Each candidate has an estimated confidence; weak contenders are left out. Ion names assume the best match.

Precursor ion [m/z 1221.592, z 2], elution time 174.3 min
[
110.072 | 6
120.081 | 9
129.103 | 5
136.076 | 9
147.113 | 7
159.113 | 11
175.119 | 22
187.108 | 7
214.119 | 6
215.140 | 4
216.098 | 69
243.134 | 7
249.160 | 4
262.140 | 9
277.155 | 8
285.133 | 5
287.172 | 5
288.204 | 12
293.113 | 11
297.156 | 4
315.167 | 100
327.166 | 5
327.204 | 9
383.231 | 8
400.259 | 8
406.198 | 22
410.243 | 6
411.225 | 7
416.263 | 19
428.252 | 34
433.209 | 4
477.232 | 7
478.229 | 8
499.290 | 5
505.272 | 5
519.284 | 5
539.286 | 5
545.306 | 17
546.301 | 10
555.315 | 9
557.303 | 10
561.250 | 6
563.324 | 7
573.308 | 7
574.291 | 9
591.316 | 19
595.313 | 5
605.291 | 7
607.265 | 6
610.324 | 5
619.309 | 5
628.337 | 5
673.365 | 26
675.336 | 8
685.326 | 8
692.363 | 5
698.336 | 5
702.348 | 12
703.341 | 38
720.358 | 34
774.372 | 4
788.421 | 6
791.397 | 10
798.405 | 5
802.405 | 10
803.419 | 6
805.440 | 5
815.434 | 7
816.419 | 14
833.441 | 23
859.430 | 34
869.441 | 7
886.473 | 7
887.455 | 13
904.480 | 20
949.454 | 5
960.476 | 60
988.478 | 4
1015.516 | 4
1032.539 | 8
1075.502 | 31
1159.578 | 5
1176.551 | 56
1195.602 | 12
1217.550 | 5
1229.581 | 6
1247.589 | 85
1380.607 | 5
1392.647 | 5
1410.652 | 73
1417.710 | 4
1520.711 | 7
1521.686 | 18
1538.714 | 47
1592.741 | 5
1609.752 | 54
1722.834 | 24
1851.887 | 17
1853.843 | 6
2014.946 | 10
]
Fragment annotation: 175.12 -> y1; 288.20 -> y2; 416.26 -> y3; 545.31 -> y4; 673.37 -> y5; 802.41 -> y6; 859.43 -> y7; 960.48 -> y8; 1075.50 -> y9; 1176.55 -> y10; 1247.59 -> y11; 1410.65 -> y12; 1538.71 -> y13; 1609.75 -> y14; 1722.83 -> y15; 1851.89 -> y16; 2014.95 -> y17; 216.10 -> b2; 315.17 -> b3; 428.25 -> b4; 591.32 -> b5; 720.36 -> b6; 833.44 -> b7; 904.48 -> b8; 1032.54 -> b9; 1195.60 -> b10; 1229.58 -> y11-H2O; 1392.65 -> y12-H2O; 1520.71 -> y13-H2O; 1521.69 -> y13-NH3; 297.16 -> b3-H2O; 410.24 -> b4-H2O; 411.23 -> b4-NH3; 573.31 -> b5-H2O; 574.29 -> b5-NH3; 702.35 -> b6-H2O; 815.43 -> b7-H2O; 816.42 -> b7-NH3; 886.47 -> b8-H2O; 887.46 -> b8-NH3; 1015.52 -> b9-NH3; 287.17 -> a3; 400.26 -> a4; 563.32 -> a5; 692.36 -> a6; 214.12 -> internal NV; 215.14 -> internal EL-CO; 243.13 -> internal EL; 249.16 -> internal LY-CO; 277.16 -> internal LY; 293.11 -> internal YE; 327.20 -> internal NVL; 406.20 -> internal LYE; 477.23 -> internal YELA; 519.28 -> internal LYEL; 136.08 -> immonium Y
Best candidate: TNVLYELAQYATDTGEQEQLR
ID confidence: 0.99
PTMs: none
Chemical formula: C105H164N28O39
Calculated monoisotopic mass: 2441.1710 Da
Share of listed intensity explained: 79%
Cleavages seen: 19 of 20
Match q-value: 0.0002
Species: Gallus gallus
Measured neutral mass: 2441.169 Da

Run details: Digested with trypsin. The spectra come from Q Exactive, and fragmentation was by HCD.